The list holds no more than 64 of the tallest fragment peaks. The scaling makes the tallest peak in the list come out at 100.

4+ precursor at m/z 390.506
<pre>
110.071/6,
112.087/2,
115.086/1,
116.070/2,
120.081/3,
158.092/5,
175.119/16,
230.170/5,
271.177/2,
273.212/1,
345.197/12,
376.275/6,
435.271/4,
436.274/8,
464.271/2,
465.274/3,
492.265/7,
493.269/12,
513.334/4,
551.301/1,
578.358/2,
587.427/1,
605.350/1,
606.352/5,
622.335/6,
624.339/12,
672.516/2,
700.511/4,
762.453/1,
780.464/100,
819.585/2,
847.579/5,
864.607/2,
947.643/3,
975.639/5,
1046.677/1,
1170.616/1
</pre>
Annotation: {"376.275": "y1", "110.071": "Imm-H", "975.639": "b4", "847.579": "b3", "230.170": "tag ion", "513.334": "y2", "700.511": "b2", "120.081": "Imm-F", "947.643": "a4", "819.585": "a3", "672.516": "a2", "1046.677": "b5", "587.427": "b1"}
Candidate: [TMT6plex]-K[TMT6plex]IFQAHK[TMT6plex], secure
Chemical formula: C65[13C]12H126N15[15N]3O15 | Calculated monoisotopic mass: 1557.9964 Da | Bond coverage: 6 of 6 | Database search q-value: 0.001 | Species: Homo sapiens

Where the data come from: In terms of species, the sample is from Homo sapiens. Conditions of this sample: material: esophageal biopsy; multiplexed: Barrett's esophagus, paired adjacent normal and non-Barrett's control biopsies. Proteins were proteolysed with trypsin. MS instrument: Q Exactive HF-X. Fragments with a clear isotope pattern were recalculated as singly charged ions.